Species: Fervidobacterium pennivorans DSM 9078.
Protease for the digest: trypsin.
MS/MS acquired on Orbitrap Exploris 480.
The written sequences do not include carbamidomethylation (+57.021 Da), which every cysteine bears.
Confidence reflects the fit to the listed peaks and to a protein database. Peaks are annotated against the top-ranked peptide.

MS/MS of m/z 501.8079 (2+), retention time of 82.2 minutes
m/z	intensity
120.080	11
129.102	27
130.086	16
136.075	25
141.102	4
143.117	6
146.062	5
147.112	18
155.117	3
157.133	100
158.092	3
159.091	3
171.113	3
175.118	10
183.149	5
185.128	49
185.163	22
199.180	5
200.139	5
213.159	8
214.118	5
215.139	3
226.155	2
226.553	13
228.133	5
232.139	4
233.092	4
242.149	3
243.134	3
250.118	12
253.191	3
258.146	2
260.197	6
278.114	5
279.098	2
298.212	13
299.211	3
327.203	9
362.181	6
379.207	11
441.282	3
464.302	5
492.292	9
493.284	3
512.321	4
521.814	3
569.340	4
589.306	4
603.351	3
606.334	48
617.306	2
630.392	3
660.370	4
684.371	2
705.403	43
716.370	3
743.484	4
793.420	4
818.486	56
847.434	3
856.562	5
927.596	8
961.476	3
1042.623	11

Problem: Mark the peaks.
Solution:
immonium F 120.08
a2 157.13
y1-NH3 158.09
y1 175.12
b2 185.13
LV-CO internal 185.16
NI-CO internal 200.14
LV internal 213.16
VN internal 214.12
NI internal 228.13
y2 232.14
b3 298.21
LVN internal 327.20
y3-NH3 362.18
y3 379.21
y4 492.29
y5-NH3 589.31
y5 606.33
y6 705.40
y7 818.49

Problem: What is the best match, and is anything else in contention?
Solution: AILVNIFGR
Match confidence: near certain, 99%

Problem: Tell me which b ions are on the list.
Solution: b2 and b3.

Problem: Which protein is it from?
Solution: ATPase (AAA+ superfamily) (Ferpe_0732, H9UBF9), residues 383 to 391.

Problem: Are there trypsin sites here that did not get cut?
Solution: Missed cleavages: none.

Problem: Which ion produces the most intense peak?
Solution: Peak at m/z 157.133, assigned a2: the first 2 residues (AI), charge 1+, minus CO.